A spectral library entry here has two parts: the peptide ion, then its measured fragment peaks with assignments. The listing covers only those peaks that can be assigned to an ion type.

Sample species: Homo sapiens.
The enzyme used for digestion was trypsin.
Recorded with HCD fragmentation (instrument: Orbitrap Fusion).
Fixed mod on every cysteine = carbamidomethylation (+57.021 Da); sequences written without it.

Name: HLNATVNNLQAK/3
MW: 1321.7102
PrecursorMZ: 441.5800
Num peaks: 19
110.071 70 imm(H)
129.102 100 y_1-18
130.086 33 y_1-17
147.112 52 y_1
200.139 28 y_2-18
218.149 45 y_2
251.150 51 b_2
260.137 38 b_5-18(2+)
329.181 29 y_3-17
346.207 26 y_3
347.182 28 b_3-18
365.192 35 b_3
436.230 61 b_4
459.291 42 y_4
519.267 86 b_5-18
537.277 60 b_5
573.334 33 y_5
670.351 36 y_6-17
687.377 81 y_6
Certainty: confident